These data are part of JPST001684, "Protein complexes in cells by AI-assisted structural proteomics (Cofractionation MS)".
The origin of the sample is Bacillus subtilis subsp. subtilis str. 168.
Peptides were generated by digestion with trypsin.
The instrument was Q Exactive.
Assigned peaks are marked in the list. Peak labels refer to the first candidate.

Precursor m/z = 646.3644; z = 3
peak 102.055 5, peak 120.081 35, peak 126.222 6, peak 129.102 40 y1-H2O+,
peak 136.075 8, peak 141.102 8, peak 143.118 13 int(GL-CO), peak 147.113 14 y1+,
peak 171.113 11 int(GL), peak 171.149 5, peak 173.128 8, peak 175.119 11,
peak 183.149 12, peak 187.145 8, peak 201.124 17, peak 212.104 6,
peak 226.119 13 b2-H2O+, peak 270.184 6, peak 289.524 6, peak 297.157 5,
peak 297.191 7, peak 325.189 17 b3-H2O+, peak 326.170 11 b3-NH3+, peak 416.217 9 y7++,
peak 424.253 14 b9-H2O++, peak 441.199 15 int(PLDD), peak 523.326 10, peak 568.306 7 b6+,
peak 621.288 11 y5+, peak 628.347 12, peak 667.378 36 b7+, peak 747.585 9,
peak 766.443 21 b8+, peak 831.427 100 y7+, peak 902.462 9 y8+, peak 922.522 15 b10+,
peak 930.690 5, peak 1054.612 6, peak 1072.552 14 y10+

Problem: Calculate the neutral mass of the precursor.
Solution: It is 1936.071 Da, since (m/z − 1.00728) × 3 gives that value.

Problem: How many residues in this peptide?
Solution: Residue count: 19.

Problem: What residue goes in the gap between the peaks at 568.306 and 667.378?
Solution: Between the peaks lies a gap of 99.072, matching valine (V), for which the residue mass is 99.068.

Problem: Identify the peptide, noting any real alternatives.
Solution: {"DKVPAGVVVGLAPLDDMLK": 0.99}

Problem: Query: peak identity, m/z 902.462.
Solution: The peak at m/z 902.462 is y8+: the last 8 residues (APLDDMLK), charge 1+.

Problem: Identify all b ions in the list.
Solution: b6, b7, b8 and b10.